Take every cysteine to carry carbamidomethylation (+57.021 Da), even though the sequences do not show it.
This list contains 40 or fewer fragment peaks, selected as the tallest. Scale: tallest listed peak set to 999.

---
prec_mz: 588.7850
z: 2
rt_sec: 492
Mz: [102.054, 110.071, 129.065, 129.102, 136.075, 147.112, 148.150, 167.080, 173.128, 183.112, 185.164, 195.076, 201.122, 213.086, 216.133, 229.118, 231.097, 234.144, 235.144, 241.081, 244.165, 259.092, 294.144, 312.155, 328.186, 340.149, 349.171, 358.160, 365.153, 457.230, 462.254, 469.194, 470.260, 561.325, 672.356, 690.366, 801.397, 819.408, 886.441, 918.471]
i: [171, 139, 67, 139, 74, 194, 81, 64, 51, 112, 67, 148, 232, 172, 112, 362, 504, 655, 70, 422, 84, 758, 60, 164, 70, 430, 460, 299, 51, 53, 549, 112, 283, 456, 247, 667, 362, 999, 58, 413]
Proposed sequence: EEVEEVLDSK 0.99
Mass error: -0.3 ppm; Backbone bonds with an ion: 8 of 9; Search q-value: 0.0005; Measured neutral mass: 1175.555 Da; Order not fixed by the main ion series: none
Fragment ions:
y1 147.112
y2 234.144
y3 349.171
y4 462.254
y5 561.325
y6 690.366
y7 819.408
y8 918.471
b2 259.092
b3 358.160
y1-H2O 129.102
y2-H2O 216.133
y6-H2O 672.356
y7-H2O 801.397
b2-H2O 241.081
b3-H2O 340.149
b4-H2O 469.194
a1 102.054
a2 231.097
internal-EV-CO 201.122
internal-EV 229.118
internal-VLD 328.186
internal-VEEV 457.230

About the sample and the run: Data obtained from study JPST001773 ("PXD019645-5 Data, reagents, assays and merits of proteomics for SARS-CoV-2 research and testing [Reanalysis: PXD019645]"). Digest: trypsin. Acquisition instrument: Orbitrap Fusion Lumos.